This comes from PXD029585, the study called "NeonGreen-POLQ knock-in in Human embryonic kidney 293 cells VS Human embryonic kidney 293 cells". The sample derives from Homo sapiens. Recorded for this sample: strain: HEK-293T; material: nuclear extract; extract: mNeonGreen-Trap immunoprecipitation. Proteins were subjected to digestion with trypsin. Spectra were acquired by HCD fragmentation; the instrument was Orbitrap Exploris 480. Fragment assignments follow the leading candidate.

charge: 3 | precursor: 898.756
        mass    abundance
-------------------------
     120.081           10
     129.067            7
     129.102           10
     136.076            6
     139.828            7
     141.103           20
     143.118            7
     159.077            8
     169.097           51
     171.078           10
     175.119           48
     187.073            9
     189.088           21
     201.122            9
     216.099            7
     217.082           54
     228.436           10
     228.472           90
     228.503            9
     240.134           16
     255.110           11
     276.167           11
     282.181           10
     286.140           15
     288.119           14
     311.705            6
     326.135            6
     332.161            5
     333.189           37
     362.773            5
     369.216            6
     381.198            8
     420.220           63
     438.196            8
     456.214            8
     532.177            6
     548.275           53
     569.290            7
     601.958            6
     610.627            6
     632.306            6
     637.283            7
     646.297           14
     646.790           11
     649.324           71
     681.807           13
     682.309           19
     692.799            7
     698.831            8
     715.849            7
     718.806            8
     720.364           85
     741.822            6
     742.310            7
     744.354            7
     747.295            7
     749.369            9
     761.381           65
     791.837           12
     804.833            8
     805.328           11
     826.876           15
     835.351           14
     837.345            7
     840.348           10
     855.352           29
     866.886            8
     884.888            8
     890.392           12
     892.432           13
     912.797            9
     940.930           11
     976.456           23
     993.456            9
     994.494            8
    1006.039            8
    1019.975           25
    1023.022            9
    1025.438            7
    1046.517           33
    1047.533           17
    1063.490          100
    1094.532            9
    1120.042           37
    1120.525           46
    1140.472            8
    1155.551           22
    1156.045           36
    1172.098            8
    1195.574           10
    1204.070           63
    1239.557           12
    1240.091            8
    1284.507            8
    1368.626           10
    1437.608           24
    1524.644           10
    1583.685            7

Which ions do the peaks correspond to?
y1 +R at 175.119, y7 at 761.381, y7 2+ at 381.198, y8 +M at 892.432, y9 +T at 993.456, y10 +T at 1094.532, y15 2+ at 826.876, y17 2+ +ID at 940.930, y18 2+ +A at 976.456, y19 2+ +S at 1019.975, y20 2+ +S at 1063.490, y21 2+ +I at 1120.042, y22 2+ +A at 1155.551, y23 2+ +P at 1204.070, b2 +SE at 217.082, b3 +A at 288.119, b5 +PA at 456.214, b6 +I at 569.290, y7-NH3 at 744.354, y23-NH3 2+ at 1195.574, b5-H2O at 438.196, a2 at 189.088, APA internal at 240.134, PAI internal at 282.181, PAIS internal at 369.216, y22 2+ isotope at 1156.045

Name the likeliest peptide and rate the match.
* SEAPAISSAIDRGDTETTMPSISSDR 99%

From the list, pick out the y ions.
y1, y7, y8, y9, y10, y15, y17, y18, y19, y20, y21, y22 and y23.

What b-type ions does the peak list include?
b2, b3, b5 and b6.

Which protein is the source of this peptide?
LIM/homeobox protein Lhx2 (LHX2, P50458), residues 24 to 49.

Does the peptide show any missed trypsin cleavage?
1 found, after R12.